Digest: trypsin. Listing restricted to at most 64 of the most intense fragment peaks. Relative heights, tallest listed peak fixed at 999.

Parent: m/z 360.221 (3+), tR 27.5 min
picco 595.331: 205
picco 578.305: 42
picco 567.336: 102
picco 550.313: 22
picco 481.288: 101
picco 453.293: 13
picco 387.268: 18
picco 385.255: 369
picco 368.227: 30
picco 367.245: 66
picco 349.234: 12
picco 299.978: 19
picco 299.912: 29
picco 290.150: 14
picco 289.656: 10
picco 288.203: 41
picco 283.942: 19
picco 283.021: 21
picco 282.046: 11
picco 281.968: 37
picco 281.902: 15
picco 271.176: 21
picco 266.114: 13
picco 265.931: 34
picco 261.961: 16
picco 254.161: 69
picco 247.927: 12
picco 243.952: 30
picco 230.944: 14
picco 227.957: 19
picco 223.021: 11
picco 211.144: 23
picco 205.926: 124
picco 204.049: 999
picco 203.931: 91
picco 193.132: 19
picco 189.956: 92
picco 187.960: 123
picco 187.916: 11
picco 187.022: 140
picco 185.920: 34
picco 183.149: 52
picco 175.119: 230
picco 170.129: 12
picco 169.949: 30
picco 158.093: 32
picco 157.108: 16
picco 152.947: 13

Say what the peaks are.
175.12  y1 +R
288.20  y2 +L
385.26  y3 +P
193.13  y3++
254.16  b2 +RP
367.25  b3 +I
481.29  b4 +N
595.33  b5 +N
157.11  y1-H2O
158.09  y1-NH3
271.18  y2-NH3
368.23  y3-NH3
349.23  b3-H2O
578.31  b5-NH3
289.66  b5-NH3++
453.29  a4
567.34  a5

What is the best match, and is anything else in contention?
RPINNVPLR [secure, 99%]

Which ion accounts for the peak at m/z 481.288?
m/z 481.288 = b4; the first 4 residues (RPIN), charge 1+.

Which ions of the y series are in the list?
y1, y2 and y3.